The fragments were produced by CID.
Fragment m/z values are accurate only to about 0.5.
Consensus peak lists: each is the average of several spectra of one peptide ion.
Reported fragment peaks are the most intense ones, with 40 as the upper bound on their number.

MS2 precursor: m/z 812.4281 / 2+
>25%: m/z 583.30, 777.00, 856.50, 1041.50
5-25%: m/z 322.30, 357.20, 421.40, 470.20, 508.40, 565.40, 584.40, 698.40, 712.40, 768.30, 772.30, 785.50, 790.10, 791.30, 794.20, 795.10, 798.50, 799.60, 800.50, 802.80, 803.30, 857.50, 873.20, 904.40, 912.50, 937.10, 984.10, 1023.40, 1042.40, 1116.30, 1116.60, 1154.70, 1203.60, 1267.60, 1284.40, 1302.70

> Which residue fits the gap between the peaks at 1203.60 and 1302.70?
Difference 99.10, in line with valine (V) (residue mass 99.07).

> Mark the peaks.
322.30 = y2, 421.40 = y3, 508.40 = y4, 712.40 = y6, 799.60 = y7, 856.50 = y8, 1041.50 = y10, 1154.70 = y11, 1267.60 = y12, 698.40 = y13++, 357.20 = b3, 470.20 = b4, 583.30 = b5, 768.30 = b7, 912.50 = b9, 1116.60 = b11, 1203.60 = b12, 1302.70 = b13, 565.40 = y5 or b5-H2O, 803.30 = precursor-H2O++, 584.40 = b5 isotope, 800.50 = y7 isotope, 857.50 = y8 isotope, 1042.40 = y10 isotope

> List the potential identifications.
DLQLIGQGSFGSVFR - confident, 99%

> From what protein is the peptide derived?
Serine/threonine-protein kinase ppk11 (ppk11, O14047), residues 8 to 22.

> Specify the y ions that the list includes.
y2, y3, y4, y6, y7, y8, y10, y11, y12 and y13.

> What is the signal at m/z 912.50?
m/z 912.50 = b9; the first 9 residues (DLQLIGQGS), charge 1+.